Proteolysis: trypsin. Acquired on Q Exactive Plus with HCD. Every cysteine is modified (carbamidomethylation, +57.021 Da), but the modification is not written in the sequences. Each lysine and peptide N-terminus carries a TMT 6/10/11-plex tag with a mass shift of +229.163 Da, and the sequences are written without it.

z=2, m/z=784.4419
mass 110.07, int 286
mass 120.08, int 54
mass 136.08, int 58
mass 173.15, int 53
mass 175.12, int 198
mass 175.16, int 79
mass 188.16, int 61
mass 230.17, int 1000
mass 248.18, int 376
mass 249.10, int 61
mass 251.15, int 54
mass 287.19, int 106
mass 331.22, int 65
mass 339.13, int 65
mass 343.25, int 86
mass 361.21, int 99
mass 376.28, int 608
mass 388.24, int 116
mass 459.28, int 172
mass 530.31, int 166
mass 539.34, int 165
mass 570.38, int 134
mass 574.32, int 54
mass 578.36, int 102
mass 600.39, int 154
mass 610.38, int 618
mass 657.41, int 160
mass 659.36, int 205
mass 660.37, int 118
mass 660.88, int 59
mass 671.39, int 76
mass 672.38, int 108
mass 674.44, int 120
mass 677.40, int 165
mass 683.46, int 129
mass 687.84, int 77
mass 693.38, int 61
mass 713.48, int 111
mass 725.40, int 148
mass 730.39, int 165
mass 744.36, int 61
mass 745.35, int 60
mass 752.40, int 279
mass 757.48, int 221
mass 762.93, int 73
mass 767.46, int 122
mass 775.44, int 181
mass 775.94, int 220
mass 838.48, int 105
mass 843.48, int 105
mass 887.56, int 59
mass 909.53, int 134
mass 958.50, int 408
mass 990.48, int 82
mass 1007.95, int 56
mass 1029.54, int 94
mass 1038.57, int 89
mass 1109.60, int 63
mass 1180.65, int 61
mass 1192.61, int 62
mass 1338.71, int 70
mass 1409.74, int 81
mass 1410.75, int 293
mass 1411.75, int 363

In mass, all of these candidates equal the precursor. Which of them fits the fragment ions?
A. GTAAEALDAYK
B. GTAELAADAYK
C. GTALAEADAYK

A fits best.

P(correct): 99%
Peak identities:
376.28: y1
539.34: y2
610.38: y3
725.40: y4
838.48: y5
909.53: y6
1038.57: y7
1109.60: y8
1180.65: y9
287.19: b1
388.24: b2
459.28: b3
530.31: b4
659.36: b5
730.39: b6
843.48: b7
958.50: b8
1029.54: b9
1192.61: b10
775.44: parent-H2O++
136.08: immonium Y
230.17: intact tag
775.94: parent-H2O++ M+1